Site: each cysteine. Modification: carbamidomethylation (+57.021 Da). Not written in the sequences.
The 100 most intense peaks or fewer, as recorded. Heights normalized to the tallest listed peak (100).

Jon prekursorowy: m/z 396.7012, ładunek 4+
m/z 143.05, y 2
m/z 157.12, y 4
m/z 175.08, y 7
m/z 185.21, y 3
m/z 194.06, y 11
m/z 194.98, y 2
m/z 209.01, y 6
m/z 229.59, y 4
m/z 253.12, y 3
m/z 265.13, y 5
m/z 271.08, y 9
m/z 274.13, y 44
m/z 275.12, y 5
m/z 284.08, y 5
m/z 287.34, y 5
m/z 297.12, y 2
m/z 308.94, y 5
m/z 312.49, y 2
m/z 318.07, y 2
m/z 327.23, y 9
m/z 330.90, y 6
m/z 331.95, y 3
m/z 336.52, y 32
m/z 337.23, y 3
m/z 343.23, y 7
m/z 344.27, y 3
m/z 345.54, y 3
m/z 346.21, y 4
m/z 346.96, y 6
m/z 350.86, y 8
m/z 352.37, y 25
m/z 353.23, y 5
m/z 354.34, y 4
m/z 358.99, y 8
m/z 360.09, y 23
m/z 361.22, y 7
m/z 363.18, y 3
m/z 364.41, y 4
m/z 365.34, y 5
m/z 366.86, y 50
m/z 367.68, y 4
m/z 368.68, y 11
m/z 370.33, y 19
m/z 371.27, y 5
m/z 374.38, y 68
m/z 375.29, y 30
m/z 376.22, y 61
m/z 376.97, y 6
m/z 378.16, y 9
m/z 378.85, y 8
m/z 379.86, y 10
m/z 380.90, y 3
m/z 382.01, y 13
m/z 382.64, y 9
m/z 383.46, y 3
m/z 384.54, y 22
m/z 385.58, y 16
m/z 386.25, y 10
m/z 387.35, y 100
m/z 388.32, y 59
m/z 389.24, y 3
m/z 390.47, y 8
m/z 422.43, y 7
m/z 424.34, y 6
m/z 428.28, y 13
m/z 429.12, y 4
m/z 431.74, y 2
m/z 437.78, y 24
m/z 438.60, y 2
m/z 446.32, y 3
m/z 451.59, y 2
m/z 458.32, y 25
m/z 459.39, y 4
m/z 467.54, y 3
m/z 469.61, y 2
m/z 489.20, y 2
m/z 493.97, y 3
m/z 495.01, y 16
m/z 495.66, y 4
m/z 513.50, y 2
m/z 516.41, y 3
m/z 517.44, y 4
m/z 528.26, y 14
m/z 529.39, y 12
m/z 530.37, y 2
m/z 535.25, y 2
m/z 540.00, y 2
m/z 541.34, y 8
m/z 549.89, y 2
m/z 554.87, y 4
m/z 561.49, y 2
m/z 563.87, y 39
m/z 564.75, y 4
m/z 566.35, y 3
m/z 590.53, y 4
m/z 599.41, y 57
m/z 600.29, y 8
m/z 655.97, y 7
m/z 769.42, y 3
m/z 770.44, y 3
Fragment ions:
ion	m/z
y1 +R	175.08
y2 +V	274.13
y3 +L	387.35
y4 +A	458.32
y10^3	386.25
y13^3 +PDD	495.01
b5	566.35
b9^2	528.26
b10^2 +A	563.87
b10^3	376.22
b11^2 +A	599.41
y3-NH3 or b10-H2O^3	370.33
y4 13C	459.39
Ranked matches: {"TPDDHKETMAALVR": "confident, 99%"}
Calculated monoisotopic mass: 1582.7773 Da
Share of listed intensity explained: 35%
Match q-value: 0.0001
Source protein: PROP1-like PPR domain-containing protein (TB927.1.2990, Q4GYS4)
Protein positions: 962-975
Neutral mass: 1582.776 Da
Residues the ladder does not order: P2-D4, K6-M9

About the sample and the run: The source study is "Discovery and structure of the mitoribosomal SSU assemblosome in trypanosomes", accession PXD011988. The sample is from Trypanosoma brucei brucei TREU927. Affinity-purified small subunit assembly intermediate of the Trypanosoma brucei mitochondrial ribosome was analysed by LC-MS/MS to inventory mitoribosomal proteins and maturation factors. The inventory supported a cryo-EM structure. No comparison groups are designed. Digested with trypsin. Source instrument: LTQ Orbitrap Elite. Expect fragment mass errors of up to 0.5 m/z.